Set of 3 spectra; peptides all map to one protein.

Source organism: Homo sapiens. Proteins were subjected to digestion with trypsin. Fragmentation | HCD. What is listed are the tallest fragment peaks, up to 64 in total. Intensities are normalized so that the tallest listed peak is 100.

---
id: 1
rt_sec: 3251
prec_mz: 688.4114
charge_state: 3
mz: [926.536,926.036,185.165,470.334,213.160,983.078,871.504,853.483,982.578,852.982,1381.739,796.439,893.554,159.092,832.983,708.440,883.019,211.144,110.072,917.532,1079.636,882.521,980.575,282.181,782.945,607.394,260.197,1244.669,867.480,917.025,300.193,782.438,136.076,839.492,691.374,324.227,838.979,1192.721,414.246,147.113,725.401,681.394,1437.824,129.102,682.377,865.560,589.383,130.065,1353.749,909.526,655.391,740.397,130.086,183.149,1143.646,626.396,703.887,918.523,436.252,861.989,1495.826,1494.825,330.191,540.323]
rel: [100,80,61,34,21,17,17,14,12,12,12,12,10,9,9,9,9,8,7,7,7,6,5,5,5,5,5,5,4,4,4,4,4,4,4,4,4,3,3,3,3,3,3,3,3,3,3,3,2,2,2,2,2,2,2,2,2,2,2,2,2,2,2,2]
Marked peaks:
147.113  y1
260.197  y2
470.334  y4
607.394  y5
708.440  y6
871.504  y7
436.252  y7 2+
1437.824  y12
832.983  y14 2+
882.521  y15 2+
926.036  y16 2+
982.578  y17 2+
655.391  y17 3+
213.160  b2
300.193  b3
626.396  b6
893.554  b9
1079.636  b10
540.323  b10 2+
1192.721  b11
129.102  y1-H2O
130.086  y1-NH3
917.025  y16-H2O 2+
282.181  b3-H2O
185.165  a2
865.560  a9
183.149  internal PL-CO
211.144  internal PL
324.227  internal PLI
414.246  internal SVAR
110.072  imm H
136.076  imm Y
159.092  imm W
883.019  y15 2+ iso1
917.532  y16-H2O 2+ iso1
926.536  y16 2+ iso1
983.078  y17 2+ iso1
Proposed peptide: VLSVARPGLWLYTHPLIK - very strong, 99%

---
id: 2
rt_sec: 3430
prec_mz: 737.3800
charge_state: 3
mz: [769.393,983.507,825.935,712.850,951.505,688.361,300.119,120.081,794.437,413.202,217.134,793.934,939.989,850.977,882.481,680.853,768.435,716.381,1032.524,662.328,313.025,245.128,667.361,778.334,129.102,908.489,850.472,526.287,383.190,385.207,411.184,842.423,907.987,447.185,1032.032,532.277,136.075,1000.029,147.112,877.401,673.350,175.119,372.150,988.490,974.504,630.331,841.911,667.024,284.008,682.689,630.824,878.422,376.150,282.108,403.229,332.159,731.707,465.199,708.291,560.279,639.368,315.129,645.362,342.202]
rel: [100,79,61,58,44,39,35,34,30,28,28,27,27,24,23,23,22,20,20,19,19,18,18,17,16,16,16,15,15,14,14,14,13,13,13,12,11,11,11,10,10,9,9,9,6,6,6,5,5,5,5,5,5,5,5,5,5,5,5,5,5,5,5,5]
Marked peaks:
175.119  y1
662.328  y11 2+
712.850  y12 2+
769.393  y13 2+
825.935  y14 2+
882.481  y15 2+
939.989  y16 2+
983.507  y17 2+
1032.032  y18 2+
688.361  y18 3+
245.128  b2
332.159  b3
447.185  b4
673.350  b6
988.490  y7-NH3
630.331  y11-CH4SO 2+
680.853  y12-CH4SO 2+
793.934  y14-CH4SO 2+
850.472  y15-CH4SO 2+
907.987  y16-CH4SO 2+
951.505  y17-CH4SO 2+
1000.029  y18-CH4SO 2+
768.435  b7-H2O
217.134  a2
645.362  a6
731.707  parent-NH3 3+
282.108  internal PSD-H2O
300.119  internal PSD
342.202  internal DLL
413.202  internal PSDL
526.287  internal PSDLL
639.368  internal PSDLLL
120.081  imm F
794.437  y14-CH4SO 2+ iso1
850.977  y15-CH4SO 2+ iso1
908.489  y16-CH4SO 2+ iso1
Proposed peptide: FPSDLLLTSSSGELWRM(ox)VR - very strong, 99%

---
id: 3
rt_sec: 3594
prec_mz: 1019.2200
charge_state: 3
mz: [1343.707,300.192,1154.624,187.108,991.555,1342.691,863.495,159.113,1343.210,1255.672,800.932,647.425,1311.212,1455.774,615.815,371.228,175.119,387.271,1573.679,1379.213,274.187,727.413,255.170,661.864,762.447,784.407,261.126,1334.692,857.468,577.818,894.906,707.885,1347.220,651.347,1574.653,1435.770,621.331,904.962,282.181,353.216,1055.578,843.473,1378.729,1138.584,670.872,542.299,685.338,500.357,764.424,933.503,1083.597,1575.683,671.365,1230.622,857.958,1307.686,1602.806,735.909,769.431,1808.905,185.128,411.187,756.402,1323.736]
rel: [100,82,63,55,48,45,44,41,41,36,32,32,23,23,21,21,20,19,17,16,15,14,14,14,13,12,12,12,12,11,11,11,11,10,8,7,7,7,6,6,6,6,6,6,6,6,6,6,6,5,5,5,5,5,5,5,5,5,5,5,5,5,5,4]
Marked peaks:
175.119  y1
274.187  y2
387.271  y3
500.357  y4
647.425  y5
762.447  y6
863.495  y7
991.555  y8
1255.672  y10
1342.691  y11
1455.774  y12
1602.806  y13
1343.210  y23 2+
1378.729  y24 2+
187.108  b2
300.192  b3
371.228  b4
1055.578  b10
1154.624  b11
577.818  b11 2+
621.331  b12 2+
670.872  b13 2+
727.413  b14 2+
800.932  b15 2+
857.468  b16 2+
1311.212  y23-CH4SO 2+
1334.692  y23-NH3 2+
282.181  b3-H2O
353.216  b4-H2O
661.864  b13-H2O 2+
1138.584  b21-H2O 2+
159.113  a2
185.128  internal IA
261.126  internal LM(ox)
685.338  internal PLAEHH
1343.707  y23 2+ iso1
Proposed peptide: SVIAPLAEHHVSVLM(ox)LSTYQTDFILVR - very strong, 99%

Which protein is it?
Cytosolic arginine sensor for mTORC1 subunit 1 (CASTOR1, Q8WTX7).

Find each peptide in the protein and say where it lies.
VLSVARPGLWLYTHPLIK (12-29), SVIAPLAEHHVSVLMLSTYQTDFILVR (100-126), FPSDLLLTSSSGELWRMVR (249-267).

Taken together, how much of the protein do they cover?
64 of 329 residues, which is 19%.